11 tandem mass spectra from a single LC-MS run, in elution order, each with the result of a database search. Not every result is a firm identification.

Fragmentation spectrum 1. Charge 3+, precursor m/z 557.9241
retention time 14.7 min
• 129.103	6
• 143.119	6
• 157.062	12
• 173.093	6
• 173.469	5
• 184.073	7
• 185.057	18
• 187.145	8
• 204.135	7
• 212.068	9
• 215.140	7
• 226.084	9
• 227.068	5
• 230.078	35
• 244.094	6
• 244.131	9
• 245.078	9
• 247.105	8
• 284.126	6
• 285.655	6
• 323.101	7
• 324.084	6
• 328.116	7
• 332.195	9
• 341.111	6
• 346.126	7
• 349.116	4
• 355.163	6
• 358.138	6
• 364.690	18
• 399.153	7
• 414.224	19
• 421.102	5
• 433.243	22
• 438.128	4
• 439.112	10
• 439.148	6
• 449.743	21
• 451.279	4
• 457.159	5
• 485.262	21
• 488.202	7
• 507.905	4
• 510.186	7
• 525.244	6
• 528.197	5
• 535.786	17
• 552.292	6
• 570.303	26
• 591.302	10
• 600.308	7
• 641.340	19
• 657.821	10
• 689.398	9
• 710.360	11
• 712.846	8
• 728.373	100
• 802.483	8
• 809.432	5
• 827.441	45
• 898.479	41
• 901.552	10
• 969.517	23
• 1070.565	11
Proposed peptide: NN(+0.98)QDETAAVSAHTGAGK (low, 55%); or N(+0.98)NQDETAAVSAHTGAGK (low, 45%)
Explained peaks for the first candidate: 728.373: y8, 827.441: y9, 898.479: y10, 230.078: b2, 570.303: y6, 969.517: y11, 433.243: y5, 449.743: y10^2, 485.262: y11^2, 641.340: y7, 414.224: y9^2, 364.690: y8^2, 535.786: y12^2, 1070.565: y12, 710.360: y8-H2O, 591.302: y13-H2O^2, 657.821: y14^2, 332.195: y4, 245.078: internal DE, 212.068: b2-H2O, 244.131: internal TAA, 712.846: y15-H2O^2, 204.135: y2, 328.116: internal DET-H2O, 600.308: y13^2, 346.126: internal DET, 341.111: b3-NH3, 173.093: internal TA, 358.138: b3, 244.094: internal N(+0.98)Q, 552.292: y6-H2O, 129.103: y1-H2O, 285.655: y6^2, 809.432: y9-H2O, 227.068: internal DE-H2O

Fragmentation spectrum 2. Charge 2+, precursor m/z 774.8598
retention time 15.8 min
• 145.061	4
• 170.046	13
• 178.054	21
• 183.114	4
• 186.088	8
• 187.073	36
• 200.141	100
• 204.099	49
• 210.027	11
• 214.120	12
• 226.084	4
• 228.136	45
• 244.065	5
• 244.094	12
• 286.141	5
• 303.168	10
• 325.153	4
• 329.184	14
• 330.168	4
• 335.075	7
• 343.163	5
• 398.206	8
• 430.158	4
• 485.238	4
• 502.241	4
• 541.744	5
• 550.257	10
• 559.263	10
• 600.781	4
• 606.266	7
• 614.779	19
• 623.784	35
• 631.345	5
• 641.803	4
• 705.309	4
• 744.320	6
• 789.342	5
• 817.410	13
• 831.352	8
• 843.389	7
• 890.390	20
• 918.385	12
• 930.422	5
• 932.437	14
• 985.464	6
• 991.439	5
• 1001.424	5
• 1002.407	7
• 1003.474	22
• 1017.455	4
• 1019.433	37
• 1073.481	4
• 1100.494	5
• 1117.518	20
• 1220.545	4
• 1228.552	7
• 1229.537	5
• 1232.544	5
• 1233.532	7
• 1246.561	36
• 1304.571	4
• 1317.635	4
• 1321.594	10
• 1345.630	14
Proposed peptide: (+57.02)-GLTSSKGEDANEVNA (low, 60%); or something else (low, 40%)
Explained peaks: 200.141: a2, 204.099: y2, 228.136: b2, 1246.561: b12, 187.073: y2-NH3, 623.784: b12^2, 1003.474: b10, 1117.518: b11, 614.779: b12-H2O^2, 329.184: b3, 932.437: b9, 1345.630: b13, 817.410: b8, 214.120: internal VN, 244.094: internal NE, 918.385: y9, 303.168: y3, 559.263: b11^2, 550.257: b11-H2O^2, 1321.594: y13, 186.088: y2-H2O, 398.206: b4-H2O, 1228.552: b12-H2O, 985.464: b10-H2O, 343.163: internal NEV, 1229.537: b12-NH3, 1100.494: b11-NH3, 631.345: b6, 286.141: y3-NH3, 430.158: internal EDAN, 485.238: b5-H2O, 1220.545: y12, 1304.571: y13-NH3, 1317.635: a13, 502.241: b10^2, 325.153: internal NEV-H2O, 226.084: internal NE-H2O

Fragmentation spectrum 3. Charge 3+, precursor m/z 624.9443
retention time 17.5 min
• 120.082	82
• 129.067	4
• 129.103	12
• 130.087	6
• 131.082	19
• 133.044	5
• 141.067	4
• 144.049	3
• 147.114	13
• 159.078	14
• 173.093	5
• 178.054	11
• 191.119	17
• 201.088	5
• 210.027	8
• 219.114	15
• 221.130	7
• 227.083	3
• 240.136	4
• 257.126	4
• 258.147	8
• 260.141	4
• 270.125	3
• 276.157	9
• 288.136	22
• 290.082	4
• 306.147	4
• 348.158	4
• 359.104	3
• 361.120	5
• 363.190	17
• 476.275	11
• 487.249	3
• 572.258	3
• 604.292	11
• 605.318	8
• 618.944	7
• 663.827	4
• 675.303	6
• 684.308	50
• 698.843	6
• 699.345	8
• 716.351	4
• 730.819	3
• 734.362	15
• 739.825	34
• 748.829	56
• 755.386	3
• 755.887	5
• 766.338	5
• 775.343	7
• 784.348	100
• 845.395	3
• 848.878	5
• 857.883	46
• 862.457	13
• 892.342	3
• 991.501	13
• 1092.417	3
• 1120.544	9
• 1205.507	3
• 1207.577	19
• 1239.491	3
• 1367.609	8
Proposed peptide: GTFAEC(+57.02)SEEKEELSEK (very high, 99%)
PTMs: carbamidomethylation on C6
Taxon: Kuenenia stuttgartiensis
Explained peaks: 784.348: y13^2, 120.082: imm. F, 748.829: y12^2, 684.308: y11^2, 857.883: y14^2, 739.825: y12-H2O^2, 288.136: b3-H2O, 1207.577: y10, 131.082: a2, 191.119: internal FA-CO, 363.190: y3, 734.362: y6, 219.114: internal FA, 159.078: b2, 147.114: y1, 991.501: y8, 862.457: y7, 129.103: y1-H2O, 476.275: y4, 604.292: y10^2, 1120.544: y9, 276.157: y2, 1367.609: y11, 258.147: y2-H2O, 605.318: y5, 618.944: precursor-H2O^3, 775.343: y13-H2O^2, 130.087: y1-NH3, 675.303: y11-H2O^2, 201.088: internal AE, 173.093: y3-H2O^2, 133.044: imm. C(cam), 848.878: y14-H2O^2, 361.120: internal AEC(+57.02), 290.082: internal EC(+57.02), 141.067: b2-H2O, 348.158: internal FAE, 716.351: y6-H2O, 306.147: b3, 572.258: y14^3, 487.249: y8-H2O^2

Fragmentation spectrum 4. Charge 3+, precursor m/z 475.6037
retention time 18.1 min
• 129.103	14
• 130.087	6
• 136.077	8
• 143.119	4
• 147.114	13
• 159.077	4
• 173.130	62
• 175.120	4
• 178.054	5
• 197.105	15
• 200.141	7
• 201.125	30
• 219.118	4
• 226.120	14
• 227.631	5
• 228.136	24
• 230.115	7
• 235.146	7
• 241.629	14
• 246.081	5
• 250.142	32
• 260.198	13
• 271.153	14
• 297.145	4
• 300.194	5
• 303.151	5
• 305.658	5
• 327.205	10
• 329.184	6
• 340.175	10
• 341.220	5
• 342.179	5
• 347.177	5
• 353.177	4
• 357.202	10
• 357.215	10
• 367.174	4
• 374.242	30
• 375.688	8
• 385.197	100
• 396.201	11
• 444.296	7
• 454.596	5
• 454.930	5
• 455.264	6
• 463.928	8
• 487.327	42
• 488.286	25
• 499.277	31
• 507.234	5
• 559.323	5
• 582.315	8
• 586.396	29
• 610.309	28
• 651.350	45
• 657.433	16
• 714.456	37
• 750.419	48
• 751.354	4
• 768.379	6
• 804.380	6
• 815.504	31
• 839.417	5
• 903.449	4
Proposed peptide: (+57.02)-GRNPQTGAVINIK (moderate, 70%); or something else (very low, 30%)
Explained peaks: 385.197: b3, 487.327: y4, 714.456: y7, 815.504: y8, 374.242: y3, 586.396: y5, 610.309: b5, 228.136: internal IN, 657.433: y6, 241.629: b4^2, 129.103: y1-H2O, 271.153: b2, 226.120: internal PQ, 260.198: y2, 147.114: y1, 357.202: a3, 327.205: internal VIN, 357.215: y3-NH3, 582.315: a5, 375.688: b7-H2O^2, 200.141: internal IN-CO, 230.115: internal QT, 130.087: y1-NH3, 329.184: internal TGAV, 768.379: b7, 839.417: b8, 347.177: b6-H2O^2, 341.220: internal INI, 305.658: b5^2, 159.077: internal TG, 751.354: b7-NH3, 297.145: b5-NH3^2

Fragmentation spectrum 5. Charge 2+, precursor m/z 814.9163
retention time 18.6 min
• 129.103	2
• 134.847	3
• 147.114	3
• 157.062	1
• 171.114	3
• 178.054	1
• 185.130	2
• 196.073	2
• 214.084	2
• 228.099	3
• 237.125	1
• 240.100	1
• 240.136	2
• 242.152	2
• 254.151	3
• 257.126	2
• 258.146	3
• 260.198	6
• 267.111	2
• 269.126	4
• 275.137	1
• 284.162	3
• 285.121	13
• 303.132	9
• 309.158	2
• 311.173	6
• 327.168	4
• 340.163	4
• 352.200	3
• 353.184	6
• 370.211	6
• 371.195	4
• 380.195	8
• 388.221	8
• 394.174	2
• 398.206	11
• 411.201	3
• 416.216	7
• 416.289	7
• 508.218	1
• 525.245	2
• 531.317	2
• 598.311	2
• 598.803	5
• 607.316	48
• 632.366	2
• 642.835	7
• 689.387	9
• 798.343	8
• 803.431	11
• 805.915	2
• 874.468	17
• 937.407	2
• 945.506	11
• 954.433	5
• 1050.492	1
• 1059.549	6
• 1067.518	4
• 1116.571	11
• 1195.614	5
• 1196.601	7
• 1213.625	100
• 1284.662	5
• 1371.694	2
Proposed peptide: LGSSAPGNAANGTDGVLK (very high, 99%)
PTMs: none
Taxon: Kuenenia stuttgartiensis
Explained peaks: 1213.625: y13, 607.316: y13^2, 874.468: y9, 803.431: y8, 1116.571: y12, 398.206: b5-H2O, 945.506: y10, 303.132: internal GSSA, 689.387: y7, 388.221: a5, 642.835: y14^2, 416.289: y4, 416.216: b5, 1196.601: y13-NH3, 260.198: y2, 1059.549: y11, 598.803: y13-NH3^2, 1195.614: y13-H2O, 1284.662: y14, 340.163: internal APGN, 269.126: internal PGN, 327.168: b4-H2O, 147.114: y1, 171.114: b2, 258.146: b3, 411.201: internal PGNAA, 598.311: y13-H2O^2, 531.317: y5, 805.915: precursor-H2O^2, 632.366: y6, 525.245: internal PGNAAN, 129.103: y1-H2O, 240.136: b3-H2O, 257.126: internal NAA, 1371.694: y15

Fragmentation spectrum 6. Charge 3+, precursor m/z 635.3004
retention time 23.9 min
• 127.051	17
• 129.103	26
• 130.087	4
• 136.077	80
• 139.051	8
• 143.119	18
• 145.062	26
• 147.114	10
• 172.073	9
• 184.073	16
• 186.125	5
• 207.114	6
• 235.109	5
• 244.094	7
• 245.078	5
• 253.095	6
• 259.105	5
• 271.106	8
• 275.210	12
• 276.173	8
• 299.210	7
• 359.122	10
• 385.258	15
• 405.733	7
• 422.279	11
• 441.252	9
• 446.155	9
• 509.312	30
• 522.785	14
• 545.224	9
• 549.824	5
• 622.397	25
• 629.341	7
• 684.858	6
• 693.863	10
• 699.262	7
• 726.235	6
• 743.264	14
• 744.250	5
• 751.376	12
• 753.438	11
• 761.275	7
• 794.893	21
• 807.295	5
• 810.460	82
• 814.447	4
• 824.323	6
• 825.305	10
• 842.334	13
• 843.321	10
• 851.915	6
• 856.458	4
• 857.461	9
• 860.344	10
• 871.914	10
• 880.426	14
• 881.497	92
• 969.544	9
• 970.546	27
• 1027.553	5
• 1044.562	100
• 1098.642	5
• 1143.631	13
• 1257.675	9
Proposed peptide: GSGNSDENVYAGMLSFKK (very high, 99%)
PTMs: none
Explained peaks: 1044.562: y9, 881.497: y8, 810.460: y7, 136.077: imm. Y, 509.312: y4, 129.103: y1-H2O, 145.062: b2, 622.397: y5, 794.893: y14^2, 127.051: b2-H2O, 184.073: b3-H2O, 880.426: y16^2, 522.785: y9^2, 743.264: b8-H2O, 1143.631: y10, 842.334: b9-H2O, 275.210: y2, 751.376: y13^2, 753.438: y6, 422.279: y3, 693.863: y12^2, 860.344: b9, 843.321: b9-NH3, 871.914: y16-NH3^2, 359.122: internal DEN, 147.114: y1, 446.155: internal NSDE, 172.073: internal GN, 1257.675: y11, 441.252: y8^2, 276.173: internal FK, 761.275: b8, 629.341: y11^2, 405.733: y7^2, 244.094: internal EN, 851.915: y15^2, 207.114: internal YA-CO, 684.858: y12-H2O^2, 259.105: internal SGN, 744.250: b8-NH3, 235.109: internal YA, 245.078: internal DE, 130.087: y1-NH3

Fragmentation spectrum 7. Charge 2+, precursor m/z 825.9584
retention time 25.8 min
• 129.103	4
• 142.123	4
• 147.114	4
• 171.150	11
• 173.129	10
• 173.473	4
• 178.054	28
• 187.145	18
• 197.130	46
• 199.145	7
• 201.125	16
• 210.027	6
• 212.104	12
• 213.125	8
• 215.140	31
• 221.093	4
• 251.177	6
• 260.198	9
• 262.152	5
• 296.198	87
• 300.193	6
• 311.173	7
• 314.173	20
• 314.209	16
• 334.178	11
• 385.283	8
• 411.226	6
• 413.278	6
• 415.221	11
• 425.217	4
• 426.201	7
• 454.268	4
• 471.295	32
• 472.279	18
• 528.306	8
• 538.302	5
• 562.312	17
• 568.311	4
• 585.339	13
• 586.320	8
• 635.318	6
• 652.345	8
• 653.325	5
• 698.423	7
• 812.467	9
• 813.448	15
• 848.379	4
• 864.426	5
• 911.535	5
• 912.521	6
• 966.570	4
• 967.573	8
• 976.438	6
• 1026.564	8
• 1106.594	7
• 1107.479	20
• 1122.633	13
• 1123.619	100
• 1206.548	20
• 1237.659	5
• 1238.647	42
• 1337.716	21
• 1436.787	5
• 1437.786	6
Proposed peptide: ITVVDPNVN(+0.98)LNPNLK (moderate, 80%); or ITVVDPN(+0.98)VNLNPNLK (very low, 20%)
Taxon: Kuenenia stuttgartiensis
Explained peaks for the first candidate: 1123.619: y10, 296.198: b3-H2O, 197.130: b2-H2O, 1238.647: y11, 471.295: y4, 215.140: b2, 1337.716: y12, 314.173: internal VVD, 187.145: a2, 562.312: y10^2, 201.125: internal TV, 314.209: b3, 813.448: y7, 585.339: y5, 212.104: internal PN, 415.221: internal TVVD, 171.150: internal VV-CO, 173.129: internal TV-CO, 260.198: y2, 1026.564: y9, 385.283: a4, 528.306: b5, 199.145: internal VV, 426.201: internal VDPN, 311.173: internal PNV, 698.423: y6, 1106.594: y10-NH3, 912.521: y8, 300.193: internal TVV, 1437.786: y13 iso1, 413.278: b4, 411.226: internal VVDP, 653.325: internal PNVN(+0.98)LN, 1436.787: y13, 129.103: y1-H2O, 568.311: y5-NH3, 147.114: y1, 454.268: y4-NH3

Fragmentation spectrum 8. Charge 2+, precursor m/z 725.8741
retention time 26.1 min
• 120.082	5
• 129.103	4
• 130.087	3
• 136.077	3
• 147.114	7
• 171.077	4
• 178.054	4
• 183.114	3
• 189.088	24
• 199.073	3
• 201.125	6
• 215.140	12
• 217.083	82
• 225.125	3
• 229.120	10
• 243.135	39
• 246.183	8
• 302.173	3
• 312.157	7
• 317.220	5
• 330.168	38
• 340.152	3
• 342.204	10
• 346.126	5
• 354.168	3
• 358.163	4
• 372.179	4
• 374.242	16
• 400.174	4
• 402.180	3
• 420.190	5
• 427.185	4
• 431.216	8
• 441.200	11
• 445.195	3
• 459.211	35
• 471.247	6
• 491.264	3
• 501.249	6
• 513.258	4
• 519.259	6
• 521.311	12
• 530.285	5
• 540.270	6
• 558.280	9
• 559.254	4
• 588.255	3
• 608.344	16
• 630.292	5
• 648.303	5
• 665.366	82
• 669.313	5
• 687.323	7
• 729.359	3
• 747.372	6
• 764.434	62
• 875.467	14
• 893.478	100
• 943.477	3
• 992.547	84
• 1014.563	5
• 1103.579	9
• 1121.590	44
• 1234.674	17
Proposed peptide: SELEVEVGSFGAVK (very high, 99%)
PTMs: none
Taxon: Kuenenia stuttgartiensis
Explained peaks: 893.478: y9, 992.547: y10, 217.083: b2, 665.366: y7, 764.434: y8, 1121.590: y11, 243.135: internal EL, 330.168: b3, 459.211: b4, 189.088: a2, 1234.674: y12, 374.242: y4, 608.344: y6, 875.467: y9-H2O, 215.140: internal EL-CO, 521.311: y5, 441.200: b4-H2O, 342.204: internal LEV, 229.120: internal EV, 558.280: b5, 1103.579: y11-H2O, 431.216: a4, 246.183: y2, 312.157: b3-H2O, 147.114: y1, 687.323: b6, 471.247: internal ELEV, 540.270: b5-H2O, 201.125: internal EV-CO, 317.220: y3, 120.082: imm. F, 669.313: b6-H2O, 530.285: a5, 358.163: internal EVE, 372.179: internal ELE, 129.103: y1-H2O, 199.073: b2-H2O, 225.125: internal EL-H2O, 302.173: a3, 340.152: internal EVE-H2O, 354.168: internal ELE-H2O, 130.087: y1-NH3

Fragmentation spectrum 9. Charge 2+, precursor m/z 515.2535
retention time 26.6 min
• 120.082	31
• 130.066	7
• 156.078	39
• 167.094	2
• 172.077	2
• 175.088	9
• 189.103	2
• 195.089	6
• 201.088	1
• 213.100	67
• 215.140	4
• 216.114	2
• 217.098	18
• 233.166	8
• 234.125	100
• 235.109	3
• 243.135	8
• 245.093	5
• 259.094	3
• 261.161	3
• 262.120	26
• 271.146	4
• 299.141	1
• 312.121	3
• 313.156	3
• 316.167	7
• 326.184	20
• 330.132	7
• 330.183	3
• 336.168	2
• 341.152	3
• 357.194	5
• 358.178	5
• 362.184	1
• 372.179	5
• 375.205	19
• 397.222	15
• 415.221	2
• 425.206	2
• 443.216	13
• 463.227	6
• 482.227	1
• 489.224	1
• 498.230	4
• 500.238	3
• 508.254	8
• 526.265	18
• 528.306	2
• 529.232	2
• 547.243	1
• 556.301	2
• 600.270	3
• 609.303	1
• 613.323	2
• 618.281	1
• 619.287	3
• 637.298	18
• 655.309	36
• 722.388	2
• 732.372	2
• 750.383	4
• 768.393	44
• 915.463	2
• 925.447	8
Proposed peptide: NFLEEAIGH (very high, 99%)
PTMs: none
Taxon: Kuenenia stuttgartiensis
Explained peaks: 234.125: a2, 213.100: y2, 768.393: y7, 156.078: y1, 655.309: y6, 120.082: imm. F, 262.120: b2, 326.184: y3, 375.205: b3, 526.265: y5, 637.298: y6-H2O, 397.222: y4, 443.216: internal LEEA, 508.254: y5-H2O, 243.135: internal LE, 233.166: internal FL-CO, 330.132: internal EEA, 195.089: y2-H2O, 245.093: b2-NH3, 357.194: b3-H2O, 372.179: internal LEE, 358.178: b3-NH3, 750.383: y7-H2O, 215.140: internal LE-CO, 312.121: internal EEA-H2O, 261.161: internal FL, 259.094: internal EE, 915.463: y8, 201.088: internal EA

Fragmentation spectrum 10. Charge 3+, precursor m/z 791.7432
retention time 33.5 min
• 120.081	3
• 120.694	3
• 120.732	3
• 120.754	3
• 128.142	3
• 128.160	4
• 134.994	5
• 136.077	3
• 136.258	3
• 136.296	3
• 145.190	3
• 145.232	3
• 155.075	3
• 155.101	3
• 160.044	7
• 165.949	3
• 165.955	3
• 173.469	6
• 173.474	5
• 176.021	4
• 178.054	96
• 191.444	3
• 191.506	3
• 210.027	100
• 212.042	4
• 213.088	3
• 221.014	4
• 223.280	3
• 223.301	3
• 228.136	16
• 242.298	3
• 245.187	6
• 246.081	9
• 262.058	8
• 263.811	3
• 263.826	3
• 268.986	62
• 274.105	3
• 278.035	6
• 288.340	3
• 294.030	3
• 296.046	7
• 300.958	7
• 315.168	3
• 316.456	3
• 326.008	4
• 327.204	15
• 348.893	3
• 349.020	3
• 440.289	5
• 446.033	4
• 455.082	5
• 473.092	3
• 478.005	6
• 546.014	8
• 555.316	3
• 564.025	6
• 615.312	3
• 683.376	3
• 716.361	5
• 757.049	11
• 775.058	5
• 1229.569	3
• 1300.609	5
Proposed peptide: VQVIDQDSATGDALTGATASNIIL (high, 90%)
PTMs: none
Taxon: Kuenenia stuttgartiensis
Explained peaks: 228.136: b2, 327.204: b3, 245.187: y2, 440.289: b4, 1300.609: b13, 683.376: b6, 555.316: b5, 1229.569: b12

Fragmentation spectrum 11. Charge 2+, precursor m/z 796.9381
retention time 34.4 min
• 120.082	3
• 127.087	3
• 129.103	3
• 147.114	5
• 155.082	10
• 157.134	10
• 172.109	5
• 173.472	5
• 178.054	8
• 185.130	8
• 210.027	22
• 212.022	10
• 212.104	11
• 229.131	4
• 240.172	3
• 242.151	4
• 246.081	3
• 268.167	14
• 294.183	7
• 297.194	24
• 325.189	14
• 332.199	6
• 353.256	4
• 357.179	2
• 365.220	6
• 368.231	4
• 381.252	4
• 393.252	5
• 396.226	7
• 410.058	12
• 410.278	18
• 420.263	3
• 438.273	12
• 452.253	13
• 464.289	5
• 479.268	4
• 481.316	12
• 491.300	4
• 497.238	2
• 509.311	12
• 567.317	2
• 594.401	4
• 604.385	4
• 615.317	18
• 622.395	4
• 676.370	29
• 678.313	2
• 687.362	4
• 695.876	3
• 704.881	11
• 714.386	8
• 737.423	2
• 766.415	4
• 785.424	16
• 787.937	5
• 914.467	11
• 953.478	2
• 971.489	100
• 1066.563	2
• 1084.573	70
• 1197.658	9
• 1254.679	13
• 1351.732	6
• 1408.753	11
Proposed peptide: ALGPGLLGEAVYSAFK (very high, 99%)
PTMs: none
Taxon: Kuenenia stuttgartiensis
Explained peaks: 971.489: y9, 1084.573: y10, 676.370: y13^2, 615.317: y5, 785.424: y7, 268.167: internal LGP, 325.189: internal LGPG, 1254.679: y12, 452.253: y4, 509.311: b6, 481.316: a6, 438.273: internal PGLLG, 704.881: y14^2, 212.104: internal GPG, 914.467: y8, 1408.753: y14, 157.134: a2, 155.082: internal GP, 1197.658: y11, 185.130: b2, 714.386: y6, 294.183: y2, 396.226: b5, 1351.732: y13, 365.220: y3, 787.937: precursor-H2O^2, 147.114: y1, 594.401: a7, 368.231: a5, 491.300: b6-H2O, 622.395: b7, 381.252: internal PGLL, 604.385: b7-H2O, 242.151: b3, 120.082: imm. F, 695.876: y14-H2O^2, 127.087: internal GP-CO, 129.103: y1-H2O, 953.478: y9-H2O, 567.317: internal PGLLGE, 1066.563: y10-H2O, 357.179: internal GEAV

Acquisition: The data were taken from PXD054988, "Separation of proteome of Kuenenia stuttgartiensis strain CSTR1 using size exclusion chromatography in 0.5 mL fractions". The sample was taken from Candidatus Kuenenia stuttgartensis. French press lysis, SEC (Superdex 200, 100 mM ammonium bicarbonate), GAPDH internal standard, DTT/IAA, trypsin digestion, C18 desalting, nano-LC-MS/MS on Orbitrap Fusion, 60 min gradient. Conditions of this sample: run type: fraction series; strain: CSTR1; material: cell extract; extract: size exclusion fraction F3 (0.5 mL); fraction: F3. The sample was digested using trypsin. The measurements used Orbitrap Fusion as the mass spectrometer and HCD for fragmentation.